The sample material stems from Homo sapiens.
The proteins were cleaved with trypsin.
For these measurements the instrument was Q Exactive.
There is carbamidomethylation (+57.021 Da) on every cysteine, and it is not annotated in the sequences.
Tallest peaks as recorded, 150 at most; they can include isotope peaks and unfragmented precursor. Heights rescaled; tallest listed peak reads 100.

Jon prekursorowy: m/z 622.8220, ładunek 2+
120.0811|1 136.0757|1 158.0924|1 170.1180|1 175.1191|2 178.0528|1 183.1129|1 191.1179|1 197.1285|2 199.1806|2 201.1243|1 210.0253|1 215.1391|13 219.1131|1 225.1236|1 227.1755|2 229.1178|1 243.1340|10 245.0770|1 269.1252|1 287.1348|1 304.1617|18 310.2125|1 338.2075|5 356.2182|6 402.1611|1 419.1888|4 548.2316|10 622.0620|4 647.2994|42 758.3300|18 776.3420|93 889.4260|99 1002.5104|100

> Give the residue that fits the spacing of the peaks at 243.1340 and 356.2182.
Observed difference: 113.0842. Matching residue: leucine or isoleucine (L/I). Residue mass: 113.0841.

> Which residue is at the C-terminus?
It is arginine (R).

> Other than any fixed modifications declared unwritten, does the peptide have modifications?
Yes, deamidation on Q5.

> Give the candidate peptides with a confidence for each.
EILLQ(deam)VEDER (confidence 0.99)

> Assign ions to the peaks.
158.0924: y1-17
175.1191: y1
199.1806: IL-28 internal
201.1243: Q(deam)V-28 internal
215.1391: a2
225.1236: b2-18
227.1755: IL internal
229.1178: Q(deam)V internal
243.1340: b2
245.0770: ED internal
287.1348: y2-17
304.1617: y2
338.2075: b3-18
356.2182: b3
402.1611: y3-17
419.1888: y3
548.2316: y4
647.2994: y5
758.3300: y6-18
776.3420: y6
889.4260: y7
1002.5104: y8

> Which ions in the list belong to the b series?
b2 and b3.

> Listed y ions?
y1, y2, y3, y4, y5, y6, y7 and y8.

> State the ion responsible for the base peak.
It is y8 at m/z 1002.5104: the last 8 residues (LLQVEDER), charge 1+.